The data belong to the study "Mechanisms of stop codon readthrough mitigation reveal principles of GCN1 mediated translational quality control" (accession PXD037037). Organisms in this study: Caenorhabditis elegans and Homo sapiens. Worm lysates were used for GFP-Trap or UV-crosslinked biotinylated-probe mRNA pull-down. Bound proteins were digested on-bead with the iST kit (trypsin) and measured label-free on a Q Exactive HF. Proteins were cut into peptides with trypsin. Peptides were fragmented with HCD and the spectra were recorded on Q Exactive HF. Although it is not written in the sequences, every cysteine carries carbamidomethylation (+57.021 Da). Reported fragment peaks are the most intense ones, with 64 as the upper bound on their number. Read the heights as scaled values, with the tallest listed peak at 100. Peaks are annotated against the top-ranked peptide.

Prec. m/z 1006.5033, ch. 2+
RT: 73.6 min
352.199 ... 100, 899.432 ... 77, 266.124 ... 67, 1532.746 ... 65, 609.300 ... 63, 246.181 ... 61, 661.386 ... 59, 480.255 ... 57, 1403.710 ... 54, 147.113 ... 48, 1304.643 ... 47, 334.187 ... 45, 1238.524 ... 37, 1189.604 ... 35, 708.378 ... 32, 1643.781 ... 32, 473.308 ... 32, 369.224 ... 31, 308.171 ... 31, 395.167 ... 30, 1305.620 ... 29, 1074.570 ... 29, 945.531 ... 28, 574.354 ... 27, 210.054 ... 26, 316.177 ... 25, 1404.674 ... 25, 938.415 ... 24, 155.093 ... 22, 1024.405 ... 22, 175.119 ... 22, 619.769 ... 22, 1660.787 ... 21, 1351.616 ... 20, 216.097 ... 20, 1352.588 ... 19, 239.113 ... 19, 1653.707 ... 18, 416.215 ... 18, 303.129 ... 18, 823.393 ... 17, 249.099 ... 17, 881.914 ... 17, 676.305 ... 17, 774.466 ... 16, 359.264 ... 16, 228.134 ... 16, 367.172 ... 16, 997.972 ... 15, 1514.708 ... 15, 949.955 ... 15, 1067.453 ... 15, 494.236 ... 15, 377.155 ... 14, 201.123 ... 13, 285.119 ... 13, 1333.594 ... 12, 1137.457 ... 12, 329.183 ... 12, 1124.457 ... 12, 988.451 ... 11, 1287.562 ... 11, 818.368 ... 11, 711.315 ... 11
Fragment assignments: 147.113: y1, 201.123: int(IS), 216.097: int(TN), 228.134: int(NI), 239.113: int(TH), 246.181: y2, 266.124: int(HQ), 285.119: int(STN-18), 303.129: int(STN), 329.183: int(TNI), 334.187: b3-18, 352.199: b3, 359.264: y3, 367.172: int(THQ), 377.155: int(HQE-18), 395.167: int(HQE), 416.215: int(NIST), 473.308: y4, 480.255: b4, 494.236: int(HQEV), 574.354: y5, 609.300: b5, 619.769: b11^2+, 661.386: y6, 676.305: b12^2+, 708.378: b6, 711.315: b13-17^2+, 774.466: y7, 818.368: b15-18^2+, 823.393: b7, 899.432: y16^2+, 938.415: b8, 945.531: y9, 949.955: y17^2+, 997.972: precursor-17^2+, 1067.453: b9, 1074.570: y10, 1189.604: y11, 1238.524: b11, 1304.643: y12, 1333.594: b12-18, 1351.616: b12, 1403.710: y13, 1514.708: y14-18, 1532.746: y14, 1643.781: y15-17, 1653.707: b15, 1660.787: y15
Likeliest peptide: LTHQEVDDEGNISTNIVK
Estimated probability: 99%
Molecular formula: C84H138N24O33
Precursor mass error: +3.1 ppm
Share of listed intensity explained: 82%
Backbone bonds with an ion: 16 of 17
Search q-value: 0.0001
Protein's organism: Caenorhabditis elegans
Measured neutral mass: 2010.992 Da